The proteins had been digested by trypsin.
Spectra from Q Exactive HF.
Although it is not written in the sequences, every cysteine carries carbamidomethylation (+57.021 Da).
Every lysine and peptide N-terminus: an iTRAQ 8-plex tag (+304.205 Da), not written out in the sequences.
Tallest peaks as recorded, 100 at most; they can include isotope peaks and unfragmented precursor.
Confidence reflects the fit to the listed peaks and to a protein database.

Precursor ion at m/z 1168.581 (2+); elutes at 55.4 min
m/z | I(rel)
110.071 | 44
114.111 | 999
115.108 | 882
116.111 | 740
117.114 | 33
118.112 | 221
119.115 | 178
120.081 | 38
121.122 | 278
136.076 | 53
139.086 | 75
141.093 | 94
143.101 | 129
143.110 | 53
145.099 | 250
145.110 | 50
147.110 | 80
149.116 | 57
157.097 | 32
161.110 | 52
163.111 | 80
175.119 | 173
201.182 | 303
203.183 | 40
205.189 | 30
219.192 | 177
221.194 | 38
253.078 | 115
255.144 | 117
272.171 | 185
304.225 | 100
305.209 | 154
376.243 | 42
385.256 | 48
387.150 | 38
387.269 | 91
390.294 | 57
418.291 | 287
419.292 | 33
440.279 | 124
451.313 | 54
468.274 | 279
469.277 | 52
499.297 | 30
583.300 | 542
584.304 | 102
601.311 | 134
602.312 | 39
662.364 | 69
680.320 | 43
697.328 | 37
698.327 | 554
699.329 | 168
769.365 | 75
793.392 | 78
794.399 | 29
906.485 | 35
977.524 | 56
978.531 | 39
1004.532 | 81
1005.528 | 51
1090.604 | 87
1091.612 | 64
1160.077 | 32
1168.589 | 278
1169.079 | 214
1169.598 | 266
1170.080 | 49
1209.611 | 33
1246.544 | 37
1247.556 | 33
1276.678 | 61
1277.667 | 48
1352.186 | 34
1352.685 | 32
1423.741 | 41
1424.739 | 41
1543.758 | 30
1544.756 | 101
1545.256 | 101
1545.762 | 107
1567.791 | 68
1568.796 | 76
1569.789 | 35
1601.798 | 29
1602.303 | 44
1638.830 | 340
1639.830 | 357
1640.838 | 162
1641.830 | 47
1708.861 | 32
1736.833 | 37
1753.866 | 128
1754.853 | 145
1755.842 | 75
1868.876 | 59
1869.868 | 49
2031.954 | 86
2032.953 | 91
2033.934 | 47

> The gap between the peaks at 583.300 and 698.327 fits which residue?
Subtraction gives 115.027, which matches the residue mass of asparagine (N) with deamidation (115.027).

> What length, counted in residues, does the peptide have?
The peptide is 18 residues long.

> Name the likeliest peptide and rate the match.
YDN[+0.9840]AGSFGELALMYNLPR
Probability: 99%
Other candidates: none close

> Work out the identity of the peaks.
114.111 reporter, 115.108 reporter, 116.111 reporter, 117.114 reporter, 118.112 reporter, 119.115 reporter, 121.122 reporter, 136.076 immonium Y, 175.119 y1, 255.144 y2-17, 272.171 y2, 385.256 y3, 440.279 a1, 468.274 b1, 469.277 b1+i, 499.297 y4, 583.300 b2, 584.304 b2+i, 662.364 y5, 680.320 b3-18, 698.327 b3, 699.329 b3+i, 769.365 b4, 793.392 y6, 794.399 y6+i, 906.485 y7, 977.524 y8, 978.531 y8+i, 1090.604 y9, 1091.612 y9+i, 1160.077 parent-17^2, 1246.544 b9, 1247.556 b9+i, 1276.678 y11, 1423.741 y12, 1424.739 y12+i, 1543.758 b12, 1567.791 y14, 1568.796 y14+i, 1569.789 y14+2i, 1638.830 y15, 1639.830 y15+i, 1640.838 y15+2i, 1641.830 y15+3i, 1736.833 y16-17, 1753.866 y16, 1868.876 y17, 1869.868 y17+i

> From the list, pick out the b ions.
b1, b2, b3, b4, b9 and b12.